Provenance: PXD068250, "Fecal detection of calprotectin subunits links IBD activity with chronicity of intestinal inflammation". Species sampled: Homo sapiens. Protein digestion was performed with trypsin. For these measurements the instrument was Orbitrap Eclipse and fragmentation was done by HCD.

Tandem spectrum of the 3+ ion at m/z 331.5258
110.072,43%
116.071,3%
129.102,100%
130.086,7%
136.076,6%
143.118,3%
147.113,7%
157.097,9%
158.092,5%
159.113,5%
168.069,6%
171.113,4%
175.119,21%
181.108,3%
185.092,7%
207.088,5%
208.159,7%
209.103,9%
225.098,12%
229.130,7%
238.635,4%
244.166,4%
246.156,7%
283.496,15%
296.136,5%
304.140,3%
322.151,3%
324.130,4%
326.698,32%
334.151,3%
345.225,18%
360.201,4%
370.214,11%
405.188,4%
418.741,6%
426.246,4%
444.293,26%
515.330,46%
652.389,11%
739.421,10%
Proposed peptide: (cam)-VPSHAVVAR
P(correct): 85%
Alternatives: other (15%)
Mods: carbamidomethylation on the N-terminus; Elemental formula: C43H73N15O12; Cleavages seen: 8 of 8; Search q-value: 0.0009; Observed mass: 991.556 Da
Peak identities:
175.119	y_1
246.156	y_2
345.225	y_3
444.293	y_4
515.330	y_5
652.389	y_6
326.698	y_6++
739.421	y_7
370.214	y_7++
418.741	y_8++
157.097	b_1
158.092	y_1-NH3
229.130	y_2-NH3
129.102	a_1
143.118	internal AV-CO
171.113	internal AV
181.108	internal HA-CO
185.092	internal PS
207.088	internal SH-H2O
209.103	internal HA
225.098	internal SH
296.136	internal SHA
304.140	internal PSH-H2O
322.151	internal PSH
110.072	Imm-H